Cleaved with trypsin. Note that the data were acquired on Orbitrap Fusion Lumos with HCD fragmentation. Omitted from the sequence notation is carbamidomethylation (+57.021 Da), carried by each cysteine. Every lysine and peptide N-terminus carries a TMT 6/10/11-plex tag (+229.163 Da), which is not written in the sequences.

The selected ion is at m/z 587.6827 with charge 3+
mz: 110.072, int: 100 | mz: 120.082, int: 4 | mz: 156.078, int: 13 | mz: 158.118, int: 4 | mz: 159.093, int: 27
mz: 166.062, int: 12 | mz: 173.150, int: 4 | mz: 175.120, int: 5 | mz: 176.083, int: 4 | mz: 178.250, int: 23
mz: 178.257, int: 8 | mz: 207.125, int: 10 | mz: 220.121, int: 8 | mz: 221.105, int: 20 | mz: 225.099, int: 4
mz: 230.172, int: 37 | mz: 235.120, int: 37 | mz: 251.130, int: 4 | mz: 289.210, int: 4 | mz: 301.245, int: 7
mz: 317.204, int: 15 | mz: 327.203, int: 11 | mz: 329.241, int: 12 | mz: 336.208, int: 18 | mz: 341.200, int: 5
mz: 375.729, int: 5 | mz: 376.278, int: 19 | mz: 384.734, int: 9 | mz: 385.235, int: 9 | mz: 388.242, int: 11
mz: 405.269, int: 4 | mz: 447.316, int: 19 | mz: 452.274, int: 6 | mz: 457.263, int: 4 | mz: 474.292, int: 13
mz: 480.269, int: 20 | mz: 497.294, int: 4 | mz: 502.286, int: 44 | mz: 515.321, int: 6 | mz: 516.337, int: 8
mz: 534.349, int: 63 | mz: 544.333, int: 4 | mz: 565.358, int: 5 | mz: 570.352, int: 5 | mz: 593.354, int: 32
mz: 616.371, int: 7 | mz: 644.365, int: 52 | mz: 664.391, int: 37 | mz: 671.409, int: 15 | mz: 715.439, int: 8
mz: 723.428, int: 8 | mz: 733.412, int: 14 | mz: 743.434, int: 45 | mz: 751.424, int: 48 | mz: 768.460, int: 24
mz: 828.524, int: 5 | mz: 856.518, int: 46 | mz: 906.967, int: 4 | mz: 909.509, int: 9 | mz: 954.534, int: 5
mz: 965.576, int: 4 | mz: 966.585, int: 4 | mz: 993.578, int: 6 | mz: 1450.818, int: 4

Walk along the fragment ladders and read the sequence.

Since the precursor at m/z 587.6827 has charge 3+, its neutral mass is 1760.026 Da.

Series: y; read from: C-terminus; start: water plus a proton (19.018):
y1 376.278: +357.260 = K(+229.16)
y2 447.316: +71.038 = A
y3 534.349: +87.033 = S
y4 671.409: +137.060 = H
y5 768.460: +97.051 = P
Between the last y ion and the whole peptide (MH+): 992.57 = an unassigned stretch

b-ion series, N-terminus onward, starting at 1.007 (a proton):
b1 329.241: +328.234 = V with the terminal +229.16
b2 515.321: +186.080 = W
b3 644.365: +129.044 = E
b4 743.434: +99.069 = V
b5 856.518: +113.084 = L/I
b6 993.578: +137.060 = H

The match is the peptide VWEVLHPHSAK. Its calculated mass is 1760.014 Da. The masses do not tell L from I, so that choice is not read from the ladders.

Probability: 99%
Fragment ions: 110.072 is imm. H | 159.093 is imm. W | 207.125 is internal HP-CO | 225.099 is internal HS | 230.172 is tag ion | 235.120 is internal HP | 301.245 is a1 | 327.203 is y4-H2O++ | 329.241 is b1 | 336.208 is y4++ | 375.729 is y5-H2O++ | 376.278 is y1 | 384.734 is y5++ | 447.316 is y2 | 497.294 is b6++ | 515.321 is b2 | 516.337 is y3-H2O | 534.349 is y3 | 616.371 is a3 | 644.365 is b3 | 671.409 is y4 | 715.439 is a4 | 743.434 is b4 | 768.460 is y5 | 828.524 is a5 | 856.518 is b5 | 993.578 is b6